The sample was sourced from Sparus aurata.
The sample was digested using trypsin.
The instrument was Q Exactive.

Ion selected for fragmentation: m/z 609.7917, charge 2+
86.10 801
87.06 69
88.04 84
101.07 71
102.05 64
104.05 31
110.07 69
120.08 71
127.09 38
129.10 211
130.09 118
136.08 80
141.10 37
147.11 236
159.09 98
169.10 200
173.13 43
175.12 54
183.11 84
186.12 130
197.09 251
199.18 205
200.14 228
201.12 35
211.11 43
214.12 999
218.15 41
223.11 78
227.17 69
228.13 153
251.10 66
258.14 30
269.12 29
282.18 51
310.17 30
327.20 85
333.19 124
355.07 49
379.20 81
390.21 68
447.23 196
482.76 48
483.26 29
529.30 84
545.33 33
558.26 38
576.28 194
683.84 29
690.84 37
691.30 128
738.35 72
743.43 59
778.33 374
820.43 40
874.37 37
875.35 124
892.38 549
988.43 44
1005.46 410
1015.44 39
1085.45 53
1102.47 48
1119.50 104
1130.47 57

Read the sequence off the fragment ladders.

The precursor m/z of 609.7917 at charge 2+ translates to a neutral mass of 1217.569 Da.

We read the y series from the C-terminus, starting from water plus a proton (19.018):
y1 147.11: +128.09 = K
y2 333.19: +186.08 = W
y3 390.21: +57.02 = G
y4 447.23: +57.02 = G
y5 576.28: +129.05 = E
y6 691.30: +115.02 = D
y7 778.33: +87.03 = S
y8 892.38: +114.05 = N
y9 1005.46: +113.08 = L/I
y10 1119.50: +114.04 = N
Subtract the last y ion from the whole peptide (MH+): 99.08 = V

b ladder as read from the N-terminus, with a proton (1.007) as the base:
b2 214.12: +213.11 = tentatively G + R, or N + V, order unknown
b3 327.20: +113.08 = L/I

We match the spectrum to VNLNSDEGGWK, calculated mass 1217.568 Da. These steps cannot tell L from I.

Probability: 99%
Fragment assignments: {"L/I immonium": 86.10, "N immonium": 87.06, "D immonium": 88.04, "E immonium": 102.05, "y1-H2O": 129.10, "y1-NH3": 130.09, "y1": 147.11, "W immonium": 159.09, "a2": 186.12, "b2-NH3": 197.09, "internal NL-CO": 200.14, "b2": 214.12, "internal NL": 228.13, "b3-NH3": 310.17, "b3": 327.20, "y2": 333.19, "y3": 390.21, "y4": 447.23, "y5-H2O": 558.26, "y5": 576.28, "y6": 691.30, "y7": 778.33, "y8-H2O": 874.37, "y8-NH3": 875.35, "y8": 892.38, "y9-NH3": 988.43, "y9": 1005.46, "y10-NH3": 1102.47, "y10": 1119.50}